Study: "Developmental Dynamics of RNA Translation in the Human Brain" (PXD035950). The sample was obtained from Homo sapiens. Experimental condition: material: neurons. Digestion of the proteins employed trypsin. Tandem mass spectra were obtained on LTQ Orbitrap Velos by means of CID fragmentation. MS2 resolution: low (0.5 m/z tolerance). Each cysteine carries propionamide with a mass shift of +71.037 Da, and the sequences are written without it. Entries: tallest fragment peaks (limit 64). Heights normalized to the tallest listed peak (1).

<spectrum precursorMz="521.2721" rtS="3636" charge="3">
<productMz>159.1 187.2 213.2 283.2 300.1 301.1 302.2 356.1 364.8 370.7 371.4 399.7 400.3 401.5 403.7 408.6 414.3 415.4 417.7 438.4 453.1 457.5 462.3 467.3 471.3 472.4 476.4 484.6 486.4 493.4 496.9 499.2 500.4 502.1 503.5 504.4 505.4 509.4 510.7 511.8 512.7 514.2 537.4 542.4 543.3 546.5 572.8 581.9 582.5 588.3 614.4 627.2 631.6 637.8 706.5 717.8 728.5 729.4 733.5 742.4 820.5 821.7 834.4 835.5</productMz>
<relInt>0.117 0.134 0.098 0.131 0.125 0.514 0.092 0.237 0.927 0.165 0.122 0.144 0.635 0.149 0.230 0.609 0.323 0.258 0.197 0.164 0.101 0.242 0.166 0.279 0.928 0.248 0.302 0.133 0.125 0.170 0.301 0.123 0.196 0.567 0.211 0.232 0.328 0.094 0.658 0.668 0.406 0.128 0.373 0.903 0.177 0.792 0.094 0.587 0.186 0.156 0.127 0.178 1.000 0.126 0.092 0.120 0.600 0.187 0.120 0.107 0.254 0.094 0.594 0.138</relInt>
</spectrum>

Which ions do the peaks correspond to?
159.1 → W immonium
187.2 → y2-NH3
283.2 → y3-H2O
301.1 → y3
364.8 → y7(2+)
400.3 → y4
414.3 → y8(2+)
417.7 → b8(2+)
471.3 → y5
472.4 → y5 13C
510.7 → b9(2+)
537.4 → b10-H2O(2+)
542.4 → y6
543.3 → y6 13C
546.5 → b10(2+)
572.8 → b11-H2O(2+)
581.9 → b11(2+)
631.6 → b12(2+)
728.5 → y7
729.4 → y7 13C
834.4 → b8
835.5 → b8 13C

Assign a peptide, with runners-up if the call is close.
GYKDSPSVWAAVPGK
Reliability: near certain, 99%

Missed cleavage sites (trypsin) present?
Missed sites: 1, after K3.